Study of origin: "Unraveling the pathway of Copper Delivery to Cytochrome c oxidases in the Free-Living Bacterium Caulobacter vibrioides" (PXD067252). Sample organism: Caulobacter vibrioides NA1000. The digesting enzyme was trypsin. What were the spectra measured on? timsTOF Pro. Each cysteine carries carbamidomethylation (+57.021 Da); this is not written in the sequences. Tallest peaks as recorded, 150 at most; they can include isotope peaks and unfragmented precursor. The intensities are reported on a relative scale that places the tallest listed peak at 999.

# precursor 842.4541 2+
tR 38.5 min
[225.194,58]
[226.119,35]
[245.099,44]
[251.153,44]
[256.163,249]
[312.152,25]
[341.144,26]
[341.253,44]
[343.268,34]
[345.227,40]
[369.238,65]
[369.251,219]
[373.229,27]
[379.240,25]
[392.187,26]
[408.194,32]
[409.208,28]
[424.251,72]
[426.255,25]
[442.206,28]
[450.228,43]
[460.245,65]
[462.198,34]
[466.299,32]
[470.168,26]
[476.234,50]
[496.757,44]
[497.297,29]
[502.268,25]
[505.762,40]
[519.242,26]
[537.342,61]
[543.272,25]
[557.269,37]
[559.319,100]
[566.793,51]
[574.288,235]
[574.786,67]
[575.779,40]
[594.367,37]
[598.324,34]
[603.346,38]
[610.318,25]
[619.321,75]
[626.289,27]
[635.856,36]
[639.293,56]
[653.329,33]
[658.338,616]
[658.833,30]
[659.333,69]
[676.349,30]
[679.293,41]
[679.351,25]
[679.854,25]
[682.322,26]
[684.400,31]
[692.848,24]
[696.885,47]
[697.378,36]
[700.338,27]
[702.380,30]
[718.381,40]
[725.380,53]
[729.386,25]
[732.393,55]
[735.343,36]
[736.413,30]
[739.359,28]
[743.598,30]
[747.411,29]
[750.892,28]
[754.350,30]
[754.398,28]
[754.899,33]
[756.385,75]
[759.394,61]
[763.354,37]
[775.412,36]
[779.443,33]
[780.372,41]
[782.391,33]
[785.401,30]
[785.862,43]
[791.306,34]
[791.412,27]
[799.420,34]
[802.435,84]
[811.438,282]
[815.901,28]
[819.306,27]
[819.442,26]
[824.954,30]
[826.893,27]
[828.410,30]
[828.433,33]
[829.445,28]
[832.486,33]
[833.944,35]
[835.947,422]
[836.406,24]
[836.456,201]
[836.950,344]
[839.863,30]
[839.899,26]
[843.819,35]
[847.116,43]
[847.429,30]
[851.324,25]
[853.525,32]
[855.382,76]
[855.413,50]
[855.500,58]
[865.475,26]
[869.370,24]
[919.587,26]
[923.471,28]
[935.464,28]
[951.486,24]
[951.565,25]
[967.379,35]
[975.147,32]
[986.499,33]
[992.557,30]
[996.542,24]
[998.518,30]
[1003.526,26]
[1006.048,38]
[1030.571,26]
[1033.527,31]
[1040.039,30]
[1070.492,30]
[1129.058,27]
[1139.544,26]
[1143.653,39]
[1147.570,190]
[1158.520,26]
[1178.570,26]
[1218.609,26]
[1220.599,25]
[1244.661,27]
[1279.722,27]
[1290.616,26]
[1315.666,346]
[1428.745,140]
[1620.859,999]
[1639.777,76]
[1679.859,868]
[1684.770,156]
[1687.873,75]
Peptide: ALALPAPQYAEVN(+0.98)GIR
P(correct): 98%
Modified residues: deamidation on N13
Calculated monoisotopic mass: 1682.8992 Da
Explained intensity: 25%
Bond coverage: 9 of 15
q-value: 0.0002
Source protein: Epoxide hydrolase (CCNA_01287, A0A0H3C661)
Protein's organism: Caulobacter vibrioides
Observed mass: 1682.894 Da
Residues the ladder does not order: A1-A3, P7-Y9, G14-R16
Annotated peaks: 345.227 (y_3) | 460.245 (y_4) | 559.319 (y_5) | 759.394 (y_7) | 1147.570 (y_10) | 574.288 (y_10²⁺) | 1218.609 (y_11) | 1315.666 (y_12) | 658.338 (y_12²⁺) | 1428.745 (y_13) | 256.163 (b_3) | 369.251 (b_4) | 466.299 (b_5) | 537.342 (b_6) | 996.542 (b_10) | 341.253 (a_4) | 833.944 (precursor-NH3²⁺) | 557.269 (PAPQY internal) | 574.786 (y_10²⁺ isotope) | 658.833 (y_12²⁺ isotope)